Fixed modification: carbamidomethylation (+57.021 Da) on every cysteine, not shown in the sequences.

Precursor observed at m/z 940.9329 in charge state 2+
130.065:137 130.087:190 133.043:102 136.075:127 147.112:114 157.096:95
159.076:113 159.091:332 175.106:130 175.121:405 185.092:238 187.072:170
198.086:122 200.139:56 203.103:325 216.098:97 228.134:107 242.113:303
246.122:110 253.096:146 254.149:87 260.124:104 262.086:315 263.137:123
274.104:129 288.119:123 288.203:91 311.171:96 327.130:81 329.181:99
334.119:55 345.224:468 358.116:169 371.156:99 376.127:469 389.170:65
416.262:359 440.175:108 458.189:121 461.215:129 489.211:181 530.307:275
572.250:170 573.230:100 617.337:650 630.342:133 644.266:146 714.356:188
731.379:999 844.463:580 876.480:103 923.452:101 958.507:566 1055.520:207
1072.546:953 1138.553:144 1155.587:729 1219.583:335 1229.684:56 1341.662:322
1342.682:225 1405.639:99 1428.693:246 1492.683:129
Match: TTGESWM[Oxidation]NNLNSNAGLR (0.99)
Formula: C76H121N25O29S; Observed mass: 1879.851 Da
Peaks accounted for:
  159.076 int(TG)
  159.091 W immonium
  175.106 a2
  175.121 y1
  185.092 b2-H2O
  187.072 int(GE)
  200.139 int(NL-CO)
  203.103 b2
  228.134 int(NL)
  242.113 b3-H2O
  260.124 b3
  262.086 int(M[Oxidation]N)
  274.104 int(GES)
  288.119 int(TGE)
  288.203 y2
  334.119 int(WM[Oxidation])
  345.224 y3
  371.156 b4-H2O
  376.127 int(M[Oxidation]NN)
  389.170 b4
  416.262 y4
  458.189 b5-H2O
  489.211 int(M[Oxidation]NNL)
  530.307 y5
  617.337 y6
  644.266 b6-H2O
  714.356 y7-NH3
  731.379 y7
  844.463 y8
  958.507 y9
  1055.520 y10-NH3
  1072.546 y10
  1155.587 y11-CH4SO
  1219.583 y11
  1341.662 y12-CH4SO
  1428.693 y13-CH4SO
  1492.683 y13

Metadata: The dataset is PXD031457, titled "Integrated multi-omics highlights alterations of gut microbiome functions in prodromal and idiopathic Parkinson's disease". Recorded for this sample: organism: human gut metagenome; material: feces. Proteolysis was carried out with trypsin. The peptides were measured on Q Exactive HF.